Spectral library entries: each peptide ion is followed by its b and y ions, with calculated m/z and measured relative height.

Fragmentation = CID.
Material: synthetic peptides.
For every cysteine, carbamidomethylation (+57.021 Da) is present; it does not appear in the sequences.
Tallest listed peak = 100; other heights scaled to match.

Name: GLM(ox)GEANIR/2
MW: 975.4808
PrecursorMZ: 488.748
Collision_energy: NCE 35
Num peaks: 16
171.113 2 b2
175.119 2 y1
288.203 3 y2
318.148 7 b3
375.170 2 b4
402.246 6 y3
403.695 100 y7²⁺
460.237 1 y8²⁺
473.283 13 y4
504.212 4 b5
575.249 3 b6
602.326 5 y5
659.347 41 y6
689.292 1 b7
802.376 2 b8
806.383 11 y7

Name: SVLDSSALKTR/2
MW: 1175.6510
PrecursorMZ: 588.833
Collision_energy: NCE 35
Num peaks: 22
175.119 16 y1
187.108 12 b2
276.167 9 y2
300.192 13 b3
338.211 9 y6²⁺
381.727 32 y7²⁺
404.262 14 y3
415.219 17 b4
439.241 20 y8²⁺
451.253 10 b9²⁺
495.783 100 y9²⁺
502.251 13 b5
517.346 35 y4
545.317 35 y10²⁺
660.320 7 b7
675.415 38 y6
762.447 57 y7
773.404 6 b8
877.474 36 y8
901.499 3 b9
990.558 26 y9
1002.547 9 b10

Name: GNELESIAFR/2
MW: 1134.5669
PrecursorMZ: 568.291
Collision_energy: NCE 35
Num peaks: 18
172.072 5 b2
175.119 5 y1
301.114 21 b3
322.187 45 y2
393.224 83 y3
414.198 27 b4
482.759 10 y8²⁺
506.309 20 y4
539.780 7 y9²⁺
543.241 30 b5
593.341 73 y5
630.273 8 b6
722.383 100 y6
743.357 25 b7
814.394 18 b8
835.467 46 y7
961.463 11 b9
964.510 12 y8

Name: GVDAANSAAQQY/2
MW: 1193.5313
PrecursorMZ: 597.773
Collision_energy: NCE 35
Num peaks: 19
182.081 19 y1
272.124 12 b3
310.140 37 y2
343.161 19 b4
414.198 64 b5
438.198 40 y3
509.235 69 y4
528.241 52 b6
580.273 100 y5
615.273 22 b7
667.305 81 y6
686.310 46 b8
757.348 50 b9
781.348 99 y7
852.385 23 y8
885.406 53 b10
923.422 8 y9
1013.465 63 b11
1038.449 2 y10

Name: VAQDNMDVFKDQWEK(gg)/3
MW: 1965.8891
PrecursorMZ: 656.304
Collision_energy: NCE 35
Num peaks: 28
261.156 32 y1
299.171 9 b3
390.198 9 y2
414.198 6 b4
474.233 9 y6²⁺
528.241 6 b5
547.767 23 y7²⁺
574.774 6 b10²⁺
576.278 21 y3
597.301 21 y8²⁺
632.287 13 b11²⁺
696.317 6 b12²⁺
704.336 9 y4
720.335 28 y10²⁺
774.309 11 b7
777.356 74 y11²⁺
789.356 11 b13²⁺
819.363 17 y5
834.870 91 y12²⁺
853.878 13 b14²⁺
873.377 9 b8
898.899 100 y13²⁺
934.418 62 y14²⁺
947.458 9 y6
1020.445 11 b9
1094.526 11 y7
1193.595 2 y8
1391.626 2 b12

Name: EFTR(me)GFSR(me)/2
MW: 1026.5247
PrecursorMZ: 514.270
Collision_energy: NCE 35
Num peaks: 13
189.135 17 y1
276.167 7 y2
277.118 3 b2
325.690 4 y5²⁺
376.214 7 y6²⁺
378.166 2 b3
423.235 8 y3
449.748 100 y7²⁺
480.257 66 y4
548.283 18 b4
605.304 2 b5
752.373 8 b6
839.405 27 b7

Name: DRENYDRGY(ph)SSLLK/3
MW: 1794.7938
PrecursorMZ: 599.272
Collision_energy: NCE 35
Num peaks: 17
260.197 6 y2
272.135 3 b2
373.281 3 y3
401.178 2 b3
502.252 3 y8²⁺
515.221 11 b4
547.345 5 y5
559.766 2 y9²⁺
625.235 3 b9²⁺
641.297 3 y10²⁺
668.751 5 b10²⁺
678.284 2 b5
698.319 9 y11²⁺
712.267 11 b11²⁺
762.840 5 y12²⁺
768.809 30 b12²⁺
825.351 100 b13²⁺

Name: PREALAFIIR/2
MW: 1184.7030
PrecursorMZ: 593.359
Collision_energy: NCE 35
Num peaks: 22
175.119 26 y1
254.161 32 b2
288.203 11 y2
366.742 5 y6²⁺
383.204 16 b3
393.219 11 b7²⁺
401.287 11 y3
449.761 26 b8²⁺
454.241 5 b4
466.782 3 y8²⁺
506.303 5 b9²⁺
544.832 32 y9²⁺
548.355 24 y4
567.325 18 b5
619.393 37 y5
638.362 21 b6
732.477 26 y6
785.430 58 b7
803.514 45 y7
898.515 76 b8
932.556 100 y8
1011.599 68 b9

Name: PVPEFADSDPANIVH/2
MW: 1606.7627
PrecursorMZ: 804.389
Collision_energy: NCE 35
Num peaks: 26
255.145 4 y2
368.229 4 y3
423.224 6 b4
426.714 1 y8²⁺
482.272 2 y4
553.309 3 y5
570.292 13 b5
593.280 2 y11²⁺
641.329 17 b6
650.362 100 y6
657.802 8 y12²⁺
706.328 75 y13²⁺
756.356 28 b7
765.389 10 y7
843.388 5 b8
852.421 26 y8
958.415 77 b9
967.448 26 y9
1038.485 26 y10
1126.505 4 b11
1185.553 19 y11
1240.548 11 b12
1314.596 3 y12
1353.632 21 b13
1411.649 90 y13
1452.701 39 b14

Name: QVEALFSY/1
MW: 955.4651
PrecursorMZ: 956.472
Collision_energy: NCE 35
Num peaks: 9
357.177 4 b3
416.182 4 y3
428.214 12 b4
529.266 5 y4
541.298 42 b5
600.303 7 y5
688.366 100 b6
729.345 13 y6
775.398 97 b7

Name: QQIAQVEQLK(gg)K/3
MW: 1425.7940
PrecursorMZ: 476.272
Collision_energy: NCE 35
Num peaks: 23
147.113 6 y1
195.129 1 y2²⁺
251.671 2 y3²⁺
257.124 2 b2
315.700 11 y4²⁺
370.208 3 b3
380.222 18 y5²⁺
389.251 28 y2
429.756 64 y6²⁺
441.246 7 b4
493.785 23 y7²⁺
502.335 36 y3
529.304 100 y8²⁺
569.304 28 b5
585.846 51 y9²⁺
630.393 63 y4
640.852 4 b10²⁺
649.875 29 y10²⁺
668.373 15 b6
759.436 29 y5
797.415 4 b7
858.504 8 y6
925.474 3 b8

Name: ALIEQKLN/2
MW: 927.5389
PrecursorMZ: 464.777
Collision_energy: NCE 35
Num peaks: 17
133.061 2 y1
185.128 30 b2
246.145 3 y2
298.213 19 b3
316.174 1 y5²⁺
342.208 1 b6²⁺
372.716 100 y6²⁺
374.240 11 y3
398.750 3 b7²⁺
427.255 15 b4
429.258 12 y7²⁺
502.298 26 y4
555.314 5 b5
631.341 62 y5
683.409 5 b6
744.425 57 y6
796.493 32 b7

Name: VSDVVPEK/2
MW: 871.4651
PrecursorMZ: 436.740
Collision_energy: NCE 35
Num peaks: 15
147.113 4 y1
187.108 35 b2
276.155 1 y2
302.135 10 b3
343.690 2 y6²⁺
373.208 52 y3
387.206 5 y7²⁺
401.203 20 b4
472.277 34 y4
500.271 21 b5
571.345 17 y5
597.324 2 b6
686.372 100 y6
726.367 4 b7
773.404 38 y7